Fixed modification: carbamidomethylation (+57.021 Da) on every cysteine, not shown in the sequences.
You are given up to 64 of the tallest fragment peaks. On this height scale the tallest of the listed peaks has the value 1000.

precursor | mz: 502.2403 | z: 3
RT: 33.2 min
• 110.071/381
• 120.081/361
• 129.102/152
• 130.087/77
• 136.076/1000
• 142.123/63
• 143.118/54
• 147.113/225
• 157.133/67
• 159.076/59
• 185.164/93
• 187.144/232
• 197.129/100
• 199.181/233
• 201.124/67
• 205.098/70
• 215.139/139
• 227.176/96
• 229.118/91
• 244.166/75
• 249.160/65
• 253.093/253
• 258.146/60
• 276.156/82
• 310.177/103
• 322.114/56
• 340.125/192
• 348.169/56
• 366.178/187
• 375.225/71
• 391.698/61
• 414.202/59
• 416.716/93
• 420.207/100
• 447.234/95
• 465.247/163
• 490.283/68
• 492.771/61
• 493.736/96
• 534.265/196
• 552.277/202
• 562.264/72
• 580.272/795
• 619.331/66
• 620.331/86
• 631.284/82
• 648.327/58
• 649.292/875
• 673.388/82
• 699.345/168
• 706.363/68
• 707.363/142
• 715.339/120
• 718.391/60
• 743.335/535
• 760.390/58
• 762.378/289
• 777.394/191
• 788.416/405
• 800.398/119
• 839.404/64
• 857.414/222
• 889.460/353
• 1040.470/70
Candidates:
1. HDLVDYIN(+0.98)SHYK (confidence 0.99)
Modifications: deamidation on N8 | Chemical formula: C68H97N17O22 | Explained intensity: 58% | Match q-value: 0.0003 | Measured neutral mass: 1503.699 Da | Stretches of unproven order: H1-D2
Assignments: {"110.071": "H immonium", "129.102": "y1-H2O", "130.087": "y1-NH3", "136.076": "Y immonium", "147.113": "y1", "201.124": "internal DL-CO", "229.118": "internal DL", "253.093": "b2", "310.177": "y2", "322.114": "internal N(+0.98)SH-H2O", "340.125": "internal N(+0.98)SH", "348.169": "b3-H2O", "366.178": "b3", "447.234": "y3", "465.247": "b4", "534.265": "y4", "552.277": "a5", "562.264": "b5-H2O", "580.272": "b5", "631.284": "y5-H2O", "649.292": "y5", "715.339": "a6", "743.335": "b6", "762.378": "y6", "1040.470": "y8"}

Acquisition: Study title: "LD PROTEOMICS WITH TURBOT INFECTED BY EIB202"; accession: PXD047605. The sample analysed here came from Scophthalmus maximus. The digestion used trypsin. Instrument: Q Exactive HF; fragmentation: HCD.